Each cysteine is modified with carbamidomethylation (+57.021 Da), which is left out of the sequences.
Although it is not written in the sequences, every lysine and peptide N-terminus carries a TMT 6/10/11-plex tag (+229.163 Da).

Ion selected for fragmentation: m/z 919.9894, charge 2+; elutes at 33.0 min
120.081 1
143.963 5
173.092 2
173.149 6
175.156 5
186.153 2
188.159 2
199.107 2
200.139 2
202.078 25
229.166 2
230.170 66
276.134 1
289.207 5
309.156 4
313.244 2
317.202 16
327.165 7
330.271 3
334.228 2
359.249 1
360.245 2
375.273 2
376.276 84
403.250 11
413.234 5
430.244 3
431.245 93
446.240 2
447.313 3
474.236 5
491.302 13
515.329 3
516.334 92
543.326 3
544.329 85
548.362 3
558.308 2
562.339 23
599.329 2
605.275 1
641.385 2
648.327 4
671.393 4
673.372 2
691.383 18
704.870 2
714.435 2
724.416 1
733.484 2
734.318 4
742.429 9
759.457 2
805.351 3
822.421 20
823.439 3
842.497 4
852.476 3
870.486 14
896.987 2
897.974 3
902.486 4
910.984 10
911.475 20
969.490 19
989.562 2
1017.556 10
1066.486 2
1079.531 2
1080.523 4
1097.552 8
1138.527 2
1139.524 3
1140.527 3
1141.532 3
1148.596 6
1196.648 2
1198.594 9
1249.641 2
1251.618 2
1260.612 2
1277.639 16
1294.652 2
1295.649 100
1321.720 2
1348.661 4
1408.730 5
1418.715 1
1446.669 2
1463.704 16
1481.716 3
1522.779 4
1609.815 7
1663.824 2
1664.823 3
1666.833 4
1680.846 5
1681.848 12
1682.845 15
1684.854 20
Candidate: SNIPTQFMEADK (near certain)
Modifications: only the fixed ones
Molecular formula: C75[13C]8H133N17[15N]2O25S
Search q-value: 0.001
Protein match: Uncharacterized protein (EU348_19125, A0A411DS15)
Measured neutral mass: 1837.964 Da
Assigned peaks:
120.081 immonium F
199.107 internal PT
230.170 tag ion
276.134 internal QF
289.207 a1
309.156 internal PTQ-H2O
317.202 b1
327.165 internal PTQ
359.249 y1-NH3
376.276 y1
403.250 a2
413.234 b2-H2O
431.245 b2
474.236 internal PTQF
491.302 y2
516.334 a3
544.329 b3
562.339 y3
605.275 internal PTQFM
641.385 b4
648.327 y9²⁺
673.372 y4-H2O
691.383 y4
704.870 y10²⁺
714.435 a5
724.416 b5-H2O
734.318 internal PTQFME
742.429 b5
822.421 y5
842.497 a6
852.476 b6-H2O
870.486 b6
910.984 prec-H2O²⁺
911.475 prec-NH3²⁺
969.490 y6
989.562 a7
1017.556 b7
1079.531 y7-H2O
1080.523 y7-NH3
1097.552 y7
1148.596 b8
1198.594 y8
1249.641 a9
1260.612 b9-NH3
1277.639 b9
1295.649 y9
1408.730 y10
1446.669 b11-NH3
1463.704 b11
1522.779 y11

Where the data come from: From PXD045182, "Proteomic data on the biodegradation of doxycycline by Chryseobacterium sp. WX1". This one is from Chryseobacterium sp. P567. Proteins were cut into peptides with trypsin. The instrument in this experiment was Orbitrap Exploris 480; ions were fragmented by HCD.